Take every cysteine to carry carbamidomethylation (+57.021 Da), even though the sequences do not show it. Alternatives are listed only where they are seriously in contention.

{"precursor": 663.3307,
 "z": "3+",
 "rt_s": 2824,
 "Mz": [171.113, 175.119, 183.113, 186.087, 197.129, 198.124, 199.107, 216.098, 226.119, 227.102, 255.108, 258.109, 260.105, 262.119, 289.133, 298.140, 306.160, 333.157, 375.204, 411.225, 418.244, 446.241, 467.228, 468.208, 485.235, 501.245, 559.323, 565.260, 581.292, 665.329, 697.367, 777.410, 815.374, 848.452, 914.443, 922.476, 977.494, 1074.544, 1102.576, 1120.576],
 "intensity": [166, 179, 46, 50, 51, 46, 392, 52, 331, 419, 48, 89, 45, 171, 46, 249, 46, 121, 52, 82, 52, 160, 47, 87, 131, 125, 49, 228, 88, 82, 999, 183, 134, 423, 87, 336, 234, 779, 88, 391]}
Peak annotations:
y(1) +R: 175.119
y(2) +M: 306.160
y(4) +CV: 565.260
y(6) +LV: 777.410
y(7) +A: 848.452
y(8) +E: 977.494
y(9) +P: 1074.544
b(4): 485.235
b(7) +ICG: 815.374
b(8) +V: 914.443
y(2)-NH3: 289.133
b(4)-H2O: 467.228
b(4)-NH3: 468.208
b(5)-NH3: 581.292
internal PEA: 298.140
internal PEAL: 411.225
Proposed sequence: QVEQICGVPEALVCVMR (0.99)
Theoretical neutral mass: 1986.9689 Da; Precursor mass error: +0.7 ppm; Matched intensity: 41%; Bond coverage: 9 of 16; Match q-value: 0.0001; Protein: Phosphoribosyltransferase (C2842_03750, A0AAC8N0C5); Organism: Helicobacter pylori; Precursor neutral mass: 1986.970 Da
Likely co-fragmented peptide: GGFIALSQMGDANASIPTPQPVYYR [z=4] - b(3) 262.119, b(4) 375.204, b(5) 446.241, y(3) 501.245, b(6) 559.323, y(5) 697.367, y(7) 922.476, y(9) 1120.576

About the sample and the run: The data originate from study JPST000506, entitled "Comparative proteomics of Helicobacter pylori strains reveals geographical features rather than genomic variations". Sample conditions: organism: Helicobacter pylori. Enzyme: trypsin.